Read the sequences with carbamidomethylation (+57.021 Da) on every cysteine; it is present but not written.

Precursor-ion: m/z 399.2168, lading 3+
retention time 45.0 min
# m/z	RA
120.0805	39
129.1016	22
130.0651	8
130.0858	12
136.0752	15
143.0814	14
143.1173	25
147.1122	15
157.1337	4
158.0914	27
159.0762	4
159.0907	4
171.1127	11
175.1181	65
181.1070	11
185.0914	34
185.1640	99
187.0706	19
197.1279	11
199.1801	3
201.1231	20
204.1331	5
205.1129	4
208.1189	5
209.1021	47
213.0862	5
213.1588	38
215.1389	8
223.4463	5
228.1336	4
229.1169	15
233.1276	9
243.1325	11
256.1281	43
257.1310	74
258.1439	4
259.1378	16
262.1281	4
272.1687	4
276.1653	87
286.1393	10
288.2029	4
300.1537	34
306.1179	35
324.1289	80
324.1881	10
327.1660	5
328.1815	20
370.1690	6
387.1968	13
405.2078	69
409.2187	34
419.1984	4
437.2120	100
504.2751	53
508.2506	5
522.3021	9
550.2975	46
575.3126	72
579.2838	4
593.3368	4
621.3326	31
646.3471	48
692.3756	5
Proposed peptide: HADILAAVETR
Match probability: 99%
Lower-ranked matches: none close
Mods: none | Molecular formula: C51H86N16O17 | Share of listed intensity explained: 64% | Bonds covered: 9 of 10 | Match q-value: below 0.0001 | Protein: F-box only protein 28 (Fbxo28, Q8BIG4) | Location: 139-149 | Measured neutral mass: 1194.629 Da | Order not shown by the fragments: H1-A2
Peaks accounted for:
ion	m/z
y_1	175.1181
y_2	276.1653
y_3	405.2078
y_4	504.2751
y_5	575.3126
y_6	646.3471
b_2	209.1021
b_3	324.1289
b_4	437.2120
b_5	550.2975
b_6	621.3326
b_7	692.3756
y_1-NH3	158.0914
y_2-NH3	259.1378
y_3-H2O	387.1968
b_3-H2O	306.1179
b_4-H2O	419.1984
a_2	181.1070
a_4	409.2187
a_5	522.3021
a_6	593.3368
int. AA	143.0814
int. AV-CO	143.1173
int. AD-CO	159.0762
int. AV	171.1127
int. AD	187.0706
int. DI-CO	201.1231
int. DI	229.1169
int. ADI	300.1537

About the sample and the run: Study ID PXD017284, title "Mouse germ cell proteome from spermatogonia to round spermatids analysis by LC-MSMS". The biological source of the sample is Mus musculus. Recorded for this sample: material: male germ cells; fraction: fraction 1. Protein digestion was performed with trypsin. The fragmentation method was HCD, and the measurements were made on Q Exactive HF.